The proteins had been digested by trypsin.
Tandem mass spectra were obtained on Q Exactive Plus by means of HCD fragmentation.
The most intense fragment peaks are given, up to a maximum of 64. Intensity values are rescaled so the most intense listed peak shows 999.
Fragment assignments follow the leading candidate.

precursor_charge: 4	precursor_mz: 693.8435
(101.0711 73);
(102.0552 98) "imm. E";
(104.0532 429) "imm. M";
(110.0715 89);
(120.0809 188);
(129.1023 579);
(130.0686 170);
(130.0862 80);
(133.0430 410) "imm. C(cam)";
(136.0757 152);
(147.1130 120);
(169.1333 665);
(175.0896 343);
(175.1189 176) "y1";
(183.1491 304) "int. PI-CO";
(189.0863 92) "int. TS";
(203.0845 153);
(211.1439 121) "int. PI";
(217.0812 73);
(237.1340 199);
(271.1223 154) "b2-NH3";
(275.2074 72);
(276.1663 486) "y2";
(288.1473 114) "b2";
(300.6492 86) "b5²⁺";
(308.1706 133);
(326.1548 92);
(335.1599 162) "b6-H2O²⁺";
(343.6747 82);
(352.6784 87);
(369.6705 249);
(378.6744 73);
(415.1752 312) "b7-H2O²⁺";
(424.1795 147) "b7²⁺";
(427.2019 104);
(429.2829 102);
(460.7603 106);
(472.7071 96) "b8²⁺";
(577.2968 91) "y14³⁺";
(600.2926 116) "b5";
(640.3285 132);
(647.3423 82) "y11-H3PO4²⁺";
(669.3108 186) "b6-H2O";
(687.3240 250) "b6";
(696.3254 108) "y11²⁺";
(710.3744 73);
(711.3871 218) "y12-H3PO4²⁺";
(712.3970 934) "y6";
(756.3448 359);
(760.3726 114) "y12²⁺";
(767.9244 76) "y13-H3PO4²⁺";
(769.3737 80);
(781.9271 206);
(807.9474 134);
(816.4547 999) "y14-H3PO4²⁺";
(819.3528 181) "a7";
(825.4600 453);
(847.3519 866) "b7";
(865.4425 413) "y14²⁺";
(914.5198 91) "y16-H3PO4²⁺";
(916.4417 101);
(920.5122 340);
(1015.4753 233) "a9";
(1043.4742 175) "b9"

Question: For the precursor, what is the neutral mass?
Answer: That works out to 2771.345 Da: (m/z − 1.00728) × 4.

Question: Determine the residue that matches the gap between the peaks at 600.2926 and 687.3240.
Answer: A gap of 87.0314 fits serine (S), residue mass 87.0320.

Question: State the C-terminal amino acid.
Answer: R, arginine.

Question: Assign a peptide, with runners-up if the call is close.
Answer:
1. MRPNTSC[+57.0215]PVPIKVC[+57.0215]PRS[+79.9663]PPLETR | 99%

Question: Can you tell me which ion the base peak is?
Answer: The ion observed at m/z 816.4547 is y14-H3PO4²⁺. It represents the last 14 residues (PIKVCPRSPPLETR), charge 2+ after loss of phosphoric acid.

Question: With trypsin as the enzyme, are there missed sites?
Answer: 2 (after K12 and R16).

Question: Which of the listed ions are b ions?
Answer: b2, b5, b6, b7, b8 and b9.